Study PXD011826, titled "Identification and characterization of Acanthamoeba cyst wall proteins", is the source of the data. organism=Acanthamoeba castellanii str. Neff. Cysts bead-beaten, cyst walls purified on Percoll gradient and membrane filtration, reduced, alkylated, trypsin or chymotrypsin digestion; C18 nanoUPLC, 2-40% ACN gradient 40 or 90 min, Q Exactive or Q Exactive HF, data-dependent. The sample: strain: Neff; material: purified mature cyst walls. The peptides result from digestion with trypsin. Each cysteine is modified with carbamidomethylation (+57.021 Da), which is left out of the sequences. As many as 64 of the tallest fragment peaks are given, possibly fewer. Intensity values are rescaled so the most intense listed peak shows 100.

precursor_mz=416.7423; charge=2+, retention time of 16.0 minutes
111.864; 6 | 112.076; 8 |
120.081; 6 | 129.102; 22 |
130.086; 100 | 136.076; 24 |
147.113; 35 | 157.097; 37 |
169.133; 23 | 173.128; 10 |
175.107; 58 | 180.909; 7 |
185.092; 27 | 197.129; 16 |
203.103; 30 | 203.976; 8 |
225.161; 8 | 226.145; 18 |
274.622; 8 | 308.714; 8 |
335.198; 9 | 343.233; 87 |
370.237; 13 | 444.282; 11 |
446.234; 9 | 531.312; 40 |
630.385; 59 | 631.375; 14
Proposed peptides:
* TTVSTPVK (confidence 99%)
Modified residues: none; Calculated mass: 831.4702 Da; Mass error: -0.2 ppm
What each peak is: 129.10 [y1-H2O] | 130.09 [y1-NH3] | 147.11 [y1] | 169.13 [internal PV-CO] | 175.11 [a2] | 185.09 [b2-H2O] | 197.13 [internal PV] | 203.10 [b2] | 343.23 [y3] | 444.28 [y4] | 531.31 [y5] | 630.39 [y6]